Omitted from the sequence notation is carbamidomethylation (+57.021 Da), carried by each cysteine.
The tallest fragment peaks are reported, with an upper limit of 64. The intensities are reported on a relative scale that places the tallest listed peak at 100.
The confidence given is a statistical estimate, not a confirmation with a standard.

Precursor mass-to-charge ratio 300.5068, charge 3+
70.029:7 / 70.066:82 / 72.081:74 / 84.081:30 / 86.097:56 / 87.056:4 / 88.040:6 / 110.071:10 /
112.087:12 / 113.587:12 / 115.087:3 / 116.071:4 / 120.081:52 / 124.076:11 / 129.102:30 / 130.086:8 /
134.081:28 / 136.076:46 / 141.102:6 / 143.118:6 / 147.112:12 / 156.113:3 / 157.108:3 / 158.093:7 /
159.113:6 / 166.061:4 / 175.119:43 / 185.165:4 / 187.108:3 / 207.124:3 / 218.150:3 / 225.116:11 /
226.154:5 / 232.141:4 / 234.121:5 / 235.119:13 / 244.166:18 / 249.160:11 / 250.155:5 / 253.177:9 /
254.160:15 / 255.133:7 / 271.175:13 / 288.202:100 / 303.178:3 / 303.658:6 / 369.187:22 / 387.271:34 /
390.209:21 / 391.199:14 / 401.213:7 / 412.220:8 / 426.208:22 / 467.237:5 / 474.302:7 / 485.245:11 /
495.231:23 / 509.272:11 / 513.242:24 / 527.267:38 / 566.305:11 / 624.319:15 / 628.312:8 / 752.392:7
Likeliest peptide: RPDGSVIR (0.99)
Modified residues: none
Calculated monoisotopic mass: 898.4985 Da
Matched intensity: 52%
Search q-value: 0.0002
Order taken from the database: R1-P2
Labelled peaks:
175.119 y1
288.202 y2
387.271 y3
474.302 y4
254.160 b2
369.187 b3
426.208 b4
513.242 b5
157.108 y1-H2O
158.093 y1-NH3
271.175 y2-NH3
495.231 b5-H2O
485.245 a5
159.113 internal-SV-CO
187.108 internal-SV
70.066 imm(P)
72.081 imm(V)
86.097 imm(L/I)
88.040 imm(D)
112.087 imm(R-NH3)

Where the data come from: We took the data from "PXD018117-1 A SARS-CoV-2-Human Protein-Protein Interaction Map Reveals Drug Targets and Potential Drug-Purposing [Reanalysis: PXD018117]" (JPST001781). Affinity-purification mass spectrometry was used to map physical interactions between 26 SARS-CoV-2 proteins, used as baits, and human host proteins in cultured human cells, to find druggable host factors. Enzyme: trypsin. These spectra were measured on Q Exactive Plus.